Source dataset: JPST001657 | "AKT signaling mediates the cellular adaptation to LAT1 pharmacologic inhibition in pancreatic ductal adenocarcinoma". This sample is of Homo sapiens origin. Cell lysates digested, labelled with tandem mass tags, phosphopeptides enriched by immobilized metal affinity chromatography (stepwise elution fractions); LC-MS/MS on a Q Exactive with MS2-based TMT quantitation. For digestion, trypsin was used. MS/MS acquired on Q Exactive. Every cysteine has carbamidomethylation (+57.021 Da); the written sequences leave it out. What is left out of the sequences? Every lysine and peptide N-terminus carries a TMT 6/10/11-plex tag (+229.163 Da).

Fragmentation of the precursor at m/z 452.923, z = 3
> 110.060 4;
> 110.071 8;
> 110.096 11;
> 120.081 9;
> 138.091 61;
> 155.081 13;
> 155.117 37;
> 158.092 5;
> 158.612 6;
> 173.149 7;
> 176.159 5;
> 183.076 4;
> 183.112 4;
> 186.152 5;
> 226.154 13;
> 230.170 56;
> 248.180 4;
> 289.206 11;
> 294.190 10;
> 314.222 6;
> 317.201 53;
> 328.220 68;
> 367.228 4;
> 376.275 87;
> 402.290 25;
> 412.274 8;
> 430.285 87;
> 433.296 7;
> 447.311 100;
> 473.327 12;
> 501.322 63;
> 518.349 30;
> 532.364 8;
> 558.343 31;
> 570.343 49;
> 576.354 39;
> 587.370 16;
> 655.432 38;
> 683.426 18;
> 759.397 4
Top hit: SLAS(ph)IEAK
Probability correct: 99%
Matched intensity: 62%
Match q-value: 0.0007
Taxon: Homo sapiens
Stretches of unproven order: S4-I5
Ions assigned:
mz,ion
376.275,y1+
447.311,y2+
576.354,y3+
317.201,b1+
430.285,b2+
501.322,b3+
558.343,y3-H2O+
412.274,b2-H2O+
570.343,b4-H3PO4+
683.426,b5-H3PO4+
289.206,a1+
402.290,a2+
473.327,a3+
230.170,tag ion